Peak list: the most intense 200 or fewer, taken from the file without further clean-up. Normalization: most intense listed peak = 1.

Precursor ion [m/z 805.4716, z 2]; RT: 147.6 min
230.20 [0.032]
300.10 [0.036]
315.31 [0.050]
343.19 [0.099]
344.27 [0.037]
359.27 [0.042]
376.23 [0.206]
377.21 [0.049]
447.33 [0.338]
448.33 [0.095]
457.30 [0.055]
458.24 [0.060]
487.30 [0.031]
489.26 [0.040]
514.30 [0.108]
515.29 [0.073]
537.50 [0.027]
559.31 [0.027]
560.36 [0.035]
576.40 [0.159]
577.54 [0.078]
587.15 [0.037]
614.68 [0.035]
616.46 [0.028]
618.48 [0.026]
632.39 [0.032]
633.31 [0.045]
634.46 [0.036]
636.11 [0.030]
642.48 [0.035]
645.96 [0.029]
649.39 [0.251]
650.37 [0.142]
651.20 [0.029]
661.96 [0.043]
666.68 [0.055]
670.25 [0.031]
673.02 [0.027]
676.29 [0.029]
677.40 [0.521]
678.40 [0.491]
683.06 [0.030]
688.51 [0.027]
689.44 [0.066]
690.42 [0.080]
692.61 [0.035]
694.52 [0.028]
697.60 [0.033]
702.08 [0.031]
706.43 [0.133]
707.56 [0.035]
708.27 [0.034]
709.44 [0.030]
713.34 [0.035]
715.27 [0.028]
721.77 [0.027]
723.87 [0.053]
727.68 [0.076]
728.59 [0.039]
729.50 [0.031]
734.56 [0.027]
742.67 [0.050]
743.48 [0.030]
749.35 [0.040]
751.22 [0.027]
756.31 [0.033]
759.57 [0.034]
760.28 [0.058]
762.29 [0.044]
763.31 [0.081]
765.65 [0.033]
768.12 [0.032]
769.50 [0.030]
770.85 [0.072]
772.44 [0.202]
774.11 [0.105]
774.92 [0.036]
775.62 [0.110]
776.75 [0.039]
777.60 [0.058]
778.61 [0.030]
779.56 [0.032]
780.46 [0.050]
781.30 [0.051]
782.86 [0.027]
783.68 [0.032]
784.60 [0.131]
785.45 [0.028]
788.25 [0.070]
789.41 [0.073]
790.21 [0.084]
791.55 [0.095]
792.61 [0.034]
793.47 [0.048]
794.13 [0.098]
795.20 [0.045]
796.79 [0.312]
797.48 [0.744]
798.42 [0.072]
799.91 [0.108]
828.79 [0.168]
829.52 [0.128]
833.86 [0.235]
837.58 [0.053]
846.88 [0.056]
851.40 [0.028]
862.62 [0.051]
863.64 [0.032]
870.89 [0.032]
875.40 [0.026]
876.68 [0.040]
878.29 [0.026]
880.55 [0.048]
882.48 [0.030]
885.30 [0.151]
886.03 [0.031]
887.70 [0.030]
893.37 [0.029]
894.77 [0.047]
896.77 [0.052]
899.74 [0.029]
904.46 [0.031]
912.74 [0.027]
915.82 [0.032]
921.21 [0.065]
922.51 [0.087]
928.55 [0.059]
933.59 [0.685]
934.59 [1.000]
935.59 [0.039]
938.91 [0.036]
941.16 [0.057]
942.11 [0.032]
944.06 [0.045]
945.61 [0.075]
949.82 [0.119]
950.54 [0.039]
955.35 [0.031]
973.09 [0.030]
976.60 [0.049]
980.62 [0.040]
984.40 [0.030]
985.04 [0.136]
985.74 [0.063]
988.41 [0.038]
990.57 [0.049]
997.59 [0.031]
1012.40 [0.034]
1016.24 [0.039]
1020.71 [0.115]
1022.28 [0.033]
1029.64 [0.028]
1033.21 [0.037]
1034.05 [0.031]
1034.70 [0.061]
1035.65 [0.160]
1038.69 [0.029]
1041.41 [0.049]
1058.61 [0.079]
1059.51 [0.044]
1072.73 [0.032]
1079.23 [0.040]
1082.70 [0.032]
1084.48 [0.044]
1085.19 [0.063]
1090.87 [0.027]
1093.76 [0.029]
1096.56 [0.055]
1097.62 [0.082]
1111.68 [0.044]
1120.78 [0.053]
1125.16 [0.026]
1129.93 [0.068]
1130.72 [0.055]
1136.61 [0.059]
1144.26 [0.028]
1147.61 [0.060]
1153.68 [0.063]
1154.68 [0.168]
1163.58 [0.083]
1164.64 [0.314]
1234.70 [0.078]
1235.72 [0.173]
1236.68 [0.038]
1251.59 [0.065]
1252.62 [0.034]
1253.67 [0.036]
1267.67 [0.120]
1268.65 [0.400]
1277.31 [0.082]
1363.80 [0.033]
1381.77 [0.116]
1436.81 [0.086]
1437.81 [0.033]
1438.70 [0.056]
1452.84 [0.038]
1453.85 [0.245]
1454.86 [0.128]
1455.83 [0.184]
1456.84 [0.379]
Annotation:
| m/z | ion |
|---|---|
| 315.31 | a1 |
| 343.19 | b1 |
| 359.27 | y1-NH3 |
| 376.23 | y1 |
| 377.21 | y1+i |
| 447.33 | y2 |
| 448.33 | y2+i |
| 457.30 | b2 |
| 514.30 | b3 |
| 559.31 | y3-NH3 |
| 576.40 | y3 |
| 649.39 | a4 |
| 677.40 | b4 |
| 689.44 | y4 |
| 796.79 | parent-H2O²⁺ |
| 904.46 | b6-NH3 |
| 933.59 | y6 |
| 1034.70 | b7 |
| 1136.61 | y8-NH3 |
| 1153.68 | y8 |
| 1163.58 | b8 |
| 1234.70 | b9 |
| 1267.67 | y9 |
Best hit: (+229.16)-LNGYPFLEAK(+229.16)
Match probability: 0.99
Mods: a TMT 6/10/11-plex tag on the N-terminus and a TMT 6/10/11-plex tag on K10; Formula: C71[13C]8H122N14[15N]2O19; Mass error: +0.3 ppm; Backbone bonds with an ion: 8 of 9; Protein: H(+)/Cl(-) exchange transporter 5 (Clcn5, Q9WVD4); Protein positions: 634-643; Species: Mus musculus; Measured neutral mass: 1608.929 Da; Residues the ladder does not order: P5-F6

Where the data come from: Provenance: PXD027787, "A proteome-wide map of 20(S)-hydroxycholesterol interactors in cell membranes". Derived from Mus musculus. Conditions of this sample: strain: NIH3T3; material: cell lysate; extract: biotinylated 20(S)-hydroxycholesterol probe pulldown; method: TMT6plex labelling, real-time search. The proteins had been digested by trypsin. Tandem mass spectra were obtained by CID. Fragment masses are of low resolution, good to about 0.5 m/z.